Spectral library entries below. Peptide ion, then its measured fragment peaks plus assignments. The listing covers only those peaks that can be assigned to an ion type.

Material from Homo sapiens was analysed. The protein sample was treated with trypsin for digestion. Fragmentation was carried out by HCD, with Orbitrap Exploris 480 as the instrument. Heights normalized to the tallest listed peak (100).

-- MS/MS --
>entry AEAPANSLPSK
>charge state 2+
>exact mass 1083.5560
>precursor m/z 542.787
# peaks
(129.1024, 25%) (y1-H2O);(130.0864, 5%) (y1-NH3);(141.1024, 18%) (internal AP-CO);(147.1130, 12%) (y1);(169.0974, 15%) (internal AP)
(173.0923, 54%) (a2);(183.1495, 3%) (internal LP-CO);(201.0873, 100%) (b2);(211.1443, 2%) (internal LP);(234.1453, 7%) (y2)
(240.1347, 3%) (internal APA);(272.1244, 12%) (b3);(283.1404, 13%) (internal PAN);(313.1880, 4%) (y3-H2O);(331.1980, 44%) (y3)
(370.1727, 9%) (internal PANS);(398.7146, 4%) (y8-NH3²⁺);(407.2275, 52%) (y8²⁺);(442.7457, 8%) (y9²⁺);(444.2820, 6%) (y4)
(483.2567, 9%) (internal PANSL);(531.3156, 6%) (y5);(645.3574, 19%) (y6);(716.3945, 28%) (y7);(813.4471, 58%) (y8)
(884.4846, 24%) (y9)
Reliability: firm